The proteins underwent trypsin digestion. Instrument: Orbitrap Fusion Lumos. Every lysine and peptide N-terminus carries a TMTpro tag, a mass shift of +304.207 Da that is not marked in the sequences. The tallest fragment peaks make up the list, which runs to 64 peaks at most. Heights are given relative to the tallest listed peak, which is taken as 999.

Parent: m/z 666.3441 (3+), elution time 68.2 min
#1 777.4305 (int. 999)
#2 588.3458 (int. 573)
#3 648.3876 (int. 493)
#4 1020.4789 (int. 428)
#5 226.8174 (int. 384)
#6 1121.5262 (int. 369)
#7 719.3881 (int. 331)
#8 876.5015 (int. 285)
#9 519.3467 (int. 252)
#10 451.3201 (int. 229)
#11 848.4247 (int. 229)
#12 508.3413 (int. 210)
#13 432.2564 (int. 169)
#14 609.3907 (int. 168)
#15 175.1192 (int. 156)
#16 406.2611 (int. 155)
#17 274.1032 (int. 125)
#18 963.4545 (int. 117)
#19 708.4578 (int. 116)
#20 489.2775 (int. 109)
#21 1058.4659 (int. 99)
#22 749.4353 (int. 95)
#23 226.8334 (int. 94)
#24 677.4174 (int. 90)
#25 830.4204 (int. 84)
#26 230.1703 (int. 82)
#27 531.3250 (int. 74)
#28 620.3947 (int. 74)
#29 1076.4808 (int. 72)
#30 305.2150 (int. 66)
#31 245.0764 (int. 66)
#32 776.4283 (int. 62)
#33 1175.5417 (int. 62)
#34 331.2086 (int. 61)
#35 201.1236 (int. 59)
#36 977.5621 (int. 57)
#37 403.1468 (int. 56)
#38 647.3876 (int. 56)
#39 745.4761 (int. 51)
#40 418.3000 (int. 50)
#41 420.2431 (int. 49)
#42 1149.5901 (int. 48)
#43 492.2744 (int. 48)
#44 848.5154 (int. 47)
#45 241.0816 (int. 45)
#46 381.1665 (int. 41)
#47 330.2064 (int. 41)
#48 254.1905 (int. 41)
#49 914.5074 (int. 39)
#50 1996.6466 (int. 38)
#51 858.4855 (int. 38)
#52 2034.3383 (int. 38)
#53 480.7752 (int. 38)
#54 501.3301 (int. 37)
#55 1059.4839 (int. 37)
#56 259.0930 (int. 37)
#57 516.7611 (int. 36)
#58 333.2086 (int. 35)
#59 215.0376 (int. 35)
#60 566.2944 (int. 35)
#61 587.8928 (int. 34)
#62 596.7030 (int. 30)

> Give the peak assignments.
m/z 175.1192: y1 +R
m/z 331.2086: y3 +GV
m/z 432.2564: y4 +T
m/z 531.3250: y5 +V
m/z 588.3458: y6 +G
m/z 719.3881: y7 +M
m/z 848.4247: y8 +Q(deam)
m/z 963.4545: y9 +D
m/z 1020.4789: y10 +G
m/z 1121.5262: y11 +T
m/z 406.2611: b1 +T
m/z 519.3467: b2 +L
m/z 648.3876: b3 +E
m/z 777.4305: b4 +E
m/z 876.5015: b5 +V
m/z 1149.5901: b8 +TGD
m/z 830.4204: y8-H2O
m/z 501.3301: b2-H2O
m/z 858.4855: b5-H2O
m/z 620.3947: a3
m/z 749.4353: a4
m/z 201.1236: internal VT
m/z 241.0816: internal EE-H2O
m/z 245.0764: internal DQ(deam)
m/z 259.0930: internal EE
m/z 274.1032: internal TGD
m/z 403.1468: internal TGDQ(deam)
m/z 305.2150: intact tag

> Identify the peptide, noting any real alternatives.
TLEEVTGDQ(deam)MGVTGVR - 99%

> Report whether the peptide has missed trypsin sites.
Zero missed sites.

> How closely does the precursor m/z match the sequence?
That is an error of -0.1 ppm, since the calculated m/z is 666.3442.

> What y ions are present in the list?
y1, y3, y4, y5, y6, y7, y8, y9, y10 and y11.

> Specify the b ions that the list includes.
b1, b2, b3, b4, b5 and b8.